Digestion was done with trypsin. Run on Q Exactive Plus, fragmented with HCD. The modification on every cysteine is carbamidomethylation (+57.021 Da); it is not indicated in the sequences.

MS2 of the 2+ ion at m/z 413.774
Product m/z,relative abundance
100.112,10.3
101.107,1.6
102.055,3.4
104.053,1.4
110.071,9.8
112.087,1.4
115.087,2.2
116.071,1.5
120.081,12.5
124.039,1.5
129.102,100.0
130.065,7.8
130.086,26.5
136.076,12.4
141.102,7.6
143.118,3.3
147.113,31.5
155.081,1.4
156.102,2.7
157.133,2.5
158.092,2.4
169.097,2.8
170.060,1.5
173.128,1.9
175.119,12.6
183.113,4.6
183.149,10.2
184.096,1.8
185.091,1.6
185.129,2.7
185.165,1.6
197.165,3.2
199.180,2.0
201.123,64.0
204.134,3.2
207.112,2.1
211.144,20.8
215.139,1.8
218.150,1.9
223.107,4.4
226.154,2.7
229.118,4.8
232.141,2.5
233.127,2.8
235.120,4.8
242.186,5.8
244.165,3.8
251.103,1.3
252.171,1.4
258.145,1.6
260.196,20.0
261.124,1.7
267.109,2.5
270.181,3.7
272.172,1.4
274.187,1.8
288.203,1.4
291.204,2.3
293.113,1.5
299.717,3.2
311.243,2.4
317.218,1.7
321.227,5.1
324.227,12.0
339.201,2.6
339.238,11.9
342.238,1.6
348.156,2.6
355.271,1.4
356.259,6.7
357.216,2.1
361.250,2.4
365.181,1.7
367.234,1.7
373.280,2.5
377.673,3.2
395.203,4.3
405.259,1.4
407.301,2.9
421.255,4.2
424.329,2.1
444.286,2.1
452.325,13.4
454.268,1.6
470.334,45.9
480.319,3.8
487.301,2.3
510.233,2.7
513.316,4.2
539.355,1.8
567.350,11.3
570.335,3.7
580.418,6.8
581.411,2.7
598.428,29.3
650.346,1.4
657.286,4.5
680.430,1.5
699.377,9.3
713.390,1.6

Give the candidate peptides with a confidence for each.
DIKPIIK
Certainty: 0.95

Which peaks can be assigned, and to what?
y1-H2O 129.10
a2 201.12
y4 470.33
y1 147.11
y5 598.43
y1-NH3 130.09
y2 260.20
y4-H2O 452.33
PII internal 324.23
IKP internal 339.24
b5 567.35
y6++ 356.26
y2-H2O 242.19
b2 229.12
y5++ 299.72
b3-H2O 339.20
y3 373.28
y5-NH3++ 291.20
b3 357.22
a5 539.36
b4 454.27
imm. K 101.11
b6 680.43
precursor-NH3++ 405.26
y3-H2O 355.27

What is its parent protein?
Scaffold attachment factor B2 (SAFB2, Q14151), residues 389 to 395 (not unique: other genes encoding it, 1).

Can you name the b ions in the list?
b2, b3, b4, b5 and b6.